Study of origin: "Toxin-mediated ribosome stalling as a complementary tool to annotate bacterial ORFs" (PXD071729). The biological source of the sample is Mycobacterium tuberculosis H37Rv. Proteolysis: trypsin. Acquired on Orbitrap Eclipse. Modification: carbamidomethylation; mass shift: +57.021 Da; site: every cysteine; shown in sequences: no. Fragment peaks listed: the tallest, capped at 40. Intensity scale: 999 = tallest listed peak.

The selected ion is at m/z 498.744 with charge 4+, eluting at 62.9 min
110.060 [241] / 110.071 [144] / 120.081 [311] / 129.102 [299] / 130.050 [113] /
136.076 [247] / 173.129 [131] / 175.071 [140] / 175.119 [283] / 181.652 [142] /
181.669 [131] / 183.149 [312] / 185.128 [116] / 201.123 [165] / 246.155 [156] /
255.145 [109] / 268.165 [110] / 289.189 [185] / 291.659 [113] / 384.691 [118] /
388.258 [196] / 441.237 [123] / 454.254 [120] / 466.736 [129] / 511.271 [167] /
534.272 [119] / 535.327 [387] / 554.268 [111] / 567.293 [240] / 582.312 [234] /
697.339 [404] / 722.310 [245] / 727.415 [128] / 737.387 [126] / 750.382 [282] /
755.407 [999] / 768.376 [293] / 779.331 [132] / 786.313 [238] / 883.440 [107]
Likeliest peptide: DSLQSHGSIADLADAGHAAR (90%)
Modifications: none; Elemental formula: C81H130N28O31; Intensity explained: 29%; Bonds covered: 9 of 19; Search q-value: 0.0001; Protein: Prephenate dehydrogenase (tyrA, O69721)
Assigned peaks:
110.071  immonium H
175.071  a2
175.119  y1
246.155  y2
291.659  y6^2+
384.691  y8^2+
441.237  y9^2+
454.254  y4
511.271  y5
534.272  y11^2+
582.312  y6
697.339  y7
768.376  y8